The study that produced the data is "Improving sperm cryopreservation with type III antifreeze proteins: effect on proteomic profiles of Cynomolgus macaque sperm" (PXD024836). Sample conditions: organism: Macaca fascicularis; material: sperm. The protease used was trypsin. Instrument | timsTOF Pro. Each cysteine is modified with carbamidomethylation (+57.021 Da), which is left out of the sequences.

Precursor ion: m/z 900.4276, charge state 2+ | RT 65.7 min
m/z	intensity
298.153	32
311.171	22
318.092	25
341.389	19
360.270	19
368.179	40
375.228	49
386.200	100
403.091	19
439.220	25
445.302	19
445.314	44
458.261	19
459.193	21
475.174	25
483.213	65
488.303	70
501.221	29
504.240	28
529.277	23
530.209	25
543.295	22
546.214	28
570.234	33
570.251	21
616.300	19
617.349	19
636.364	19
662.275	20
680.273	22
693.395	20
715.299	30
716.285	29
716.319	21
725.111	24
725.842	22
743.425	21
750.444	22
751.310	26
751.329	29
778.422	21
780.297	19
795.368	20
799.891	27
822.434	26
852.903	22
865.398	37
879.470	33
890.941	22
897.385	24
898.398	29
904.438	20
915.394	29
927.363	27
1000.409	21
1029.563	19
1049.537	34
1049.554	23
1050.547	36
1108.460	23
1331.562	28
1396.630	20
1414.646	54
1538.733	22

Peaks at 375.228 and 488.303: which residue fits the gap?
Between the peaks lies a gap of 113.075, matching leucine or isoleucine (L/I), for which the residue mass is 113.084.

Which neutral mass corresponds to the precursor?
Take the m/z, subtract 1.00728, multiply what remains by 2, and you get 1798.841 Da.

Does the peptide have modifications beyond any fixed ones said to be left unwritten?
No modification to report.

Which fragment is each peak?
- y3 +LDK, 375.228
- y4 +L, 488.303
- y9, 1049.554
- y12 +DSY, 1414.646
- y14^2 +LA, 799.891
- b5, 386.200
- b6 +D, 501.221
- b8 +SY, 751.329
- b11 +LDE, 1108.460
- b15, 1538.733
- y5-H2O, 617.349
- y12-H2O, 1396.630
- b6-H2O, 483.213
- b7-H2O, 570.251

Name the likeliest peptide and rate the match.
1. GGSLADSYLDEGFLLDK (0.98)

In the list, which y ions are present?
y3, y4, y9, y12 and y14.